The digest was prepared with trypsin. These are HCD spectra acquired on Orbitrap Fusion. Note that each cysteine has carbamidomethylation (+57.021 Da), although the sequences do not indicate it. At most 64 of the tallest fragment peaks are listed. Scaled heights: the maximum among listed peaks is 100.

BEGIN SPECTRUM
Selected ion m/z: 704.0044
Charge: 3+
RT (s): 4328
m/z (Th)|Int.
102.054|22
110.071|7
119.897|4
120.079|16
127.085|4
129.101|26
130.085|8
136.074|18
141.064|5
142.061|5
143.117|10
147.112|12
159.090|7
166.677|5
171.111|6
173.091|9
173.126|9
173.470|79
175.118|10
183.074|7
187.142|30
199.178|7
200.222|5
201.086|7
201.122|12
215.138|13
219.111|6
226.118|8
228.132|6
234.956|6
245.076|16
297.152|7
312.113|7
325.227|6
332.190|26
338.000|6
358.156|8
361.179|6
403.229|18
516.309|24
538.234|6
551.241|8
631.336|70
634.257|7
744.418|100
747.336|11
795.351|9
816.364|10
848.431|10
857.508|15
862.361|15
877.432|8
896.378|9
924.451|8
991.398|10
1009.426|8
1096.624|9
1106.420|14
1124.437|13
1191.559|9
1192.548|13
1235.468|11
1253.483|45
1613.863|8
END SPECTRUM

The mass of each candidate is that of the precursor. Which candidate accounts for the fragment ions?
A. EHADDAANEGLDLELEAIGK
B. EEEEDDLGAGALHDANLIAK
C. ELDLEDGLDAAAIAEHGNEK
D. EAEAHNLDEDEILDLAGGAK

Pick D, EAEAHNLDEDEILDLAGGAK. Matched b and y ion counts: 1 for A, 2 for B, 2 for C and 11 for D.

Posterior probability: 0.99
Fragment ions:
- a1, 102.054
- Imm-H, 110.071
- y1-18, 129.101
- y1-17, 130.085
- y1, 147.112
- a2, 173.091
- b2-18, 183.074
- b2, 201.086
- y2-17, 201.122
- int NL, 228.132
- int DE, 245.076
- b3-18, 312.113
- y4, 332.190
- int LDE, 358.156
- y5, 403.229
- y6, 516.309
- y7, 631.336
- b6-18, 634.257
- y8, 744.418
- b7-18, 747.336
- y9, 857.508
- b8-18, 862.361
- b9-18, 991.398
- b9, 1009.426
- b10-18, 1106.420
- b10, 1124.437
- b11-18, 1235.468
- b11, 1253.483